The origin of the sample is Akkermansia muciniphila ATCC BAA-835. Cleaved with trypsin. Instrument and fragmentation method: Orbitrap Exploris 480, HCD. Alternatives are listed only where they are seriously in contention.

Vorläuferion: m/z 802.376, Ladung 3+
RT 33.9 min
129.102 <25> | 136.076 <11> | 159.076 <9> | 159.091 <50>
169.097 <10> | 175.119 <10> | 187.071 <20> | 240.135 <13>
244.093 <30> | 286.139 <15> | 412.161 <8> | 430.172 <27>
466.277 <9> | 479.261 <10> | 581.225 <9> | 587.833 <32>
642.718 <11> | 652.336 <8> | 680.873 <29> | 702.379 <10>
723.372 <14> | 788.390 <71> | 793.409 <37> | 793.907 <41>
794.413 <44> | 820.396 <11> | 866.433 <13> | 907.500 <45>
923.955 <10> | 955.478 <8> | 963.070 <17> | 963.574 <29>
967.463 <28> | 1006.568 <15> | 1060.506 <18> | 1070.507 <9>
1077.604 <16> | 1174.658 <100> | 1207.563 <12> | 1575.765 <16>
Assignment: DAVWSDGVPVTAHDFVYAYHR
Posterior probability: 90%
Elemental formula: C111H153N29O32 | Calculated mass: 2404.1236 Da | Explained intensity: 33% | Bonds covered: 10 of 20 | Protein: 4-phytase (Amuc_0145, B2ULU5) | Protein's organism: Akkermansia muciniphila
Assigned peaks:
136.076	immonium Y
159.076	a2
159.091	immonium W
175.119	y1
187.071	b2
286.139	b3
788.390	y13++
866.433	y15++
923.955	y16++
955.478	y7
967.463	y17++
1060.506	y18++
1070.507	y8
1207.563	y9
1575.765	y13
Apparently also in the isolation window: QDWPAVIAAADKYR [z=2] - b2 244.093, b3 430.172, y3 466.277, y7 794.413, y8 907.500, y9 1006.568, y10 1077.604, y11 1174.658